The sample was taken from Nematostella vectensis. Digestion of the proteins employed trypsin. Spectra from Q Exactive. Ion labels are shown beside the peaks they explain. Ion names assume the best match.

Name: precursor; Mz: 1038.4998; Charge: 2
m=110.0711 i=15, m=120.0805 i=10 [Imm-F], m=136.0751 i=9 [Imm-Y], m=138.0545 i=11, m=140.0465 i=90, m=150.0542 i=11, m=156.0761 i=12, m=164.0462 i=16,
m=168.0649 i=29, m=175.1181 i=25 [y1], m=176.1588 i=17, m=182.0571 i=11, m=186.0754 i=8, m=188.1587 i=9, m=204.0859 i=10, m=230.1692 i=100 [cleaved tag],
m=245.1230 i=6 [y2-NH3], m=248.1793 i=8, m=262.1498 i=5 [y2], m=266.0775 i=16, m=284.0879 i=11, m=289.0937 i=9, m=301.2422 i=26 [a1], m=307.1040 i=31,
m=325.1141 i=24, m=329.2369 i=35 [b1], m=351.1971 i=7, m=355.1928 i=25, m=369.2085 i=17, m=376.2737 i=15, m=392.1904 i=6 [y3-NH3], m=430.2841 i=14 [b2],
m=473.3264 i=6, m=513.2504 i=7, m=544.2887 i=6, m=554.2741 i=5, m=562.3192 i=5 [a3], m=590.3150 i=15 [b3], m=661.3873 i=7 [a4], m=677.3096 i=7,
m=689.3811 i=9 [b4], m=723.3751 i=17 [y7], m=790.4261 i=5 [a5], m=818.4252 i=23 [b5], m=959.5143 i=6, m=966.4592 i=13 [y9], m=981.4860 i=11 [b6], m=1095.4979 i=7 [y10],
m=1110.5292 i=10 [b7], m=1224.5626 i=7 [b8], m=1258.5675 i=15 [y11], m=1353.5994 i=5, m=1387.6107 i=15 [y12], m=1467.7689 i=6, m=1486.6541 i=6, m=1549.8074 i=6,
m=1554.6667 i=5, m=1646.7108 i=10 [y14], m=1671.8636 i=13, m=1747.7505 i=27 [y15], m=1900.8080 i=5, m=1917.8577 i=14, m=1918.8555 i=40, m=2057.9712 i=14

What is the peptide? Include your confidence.
[TMT6plex]-VTC[Carbamidomethyl]VEYENESGGLFSR (99%)

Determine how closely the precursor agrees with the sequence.
Taking 1038.4989 as the calculated m/z, the error equals +0.9 ppm.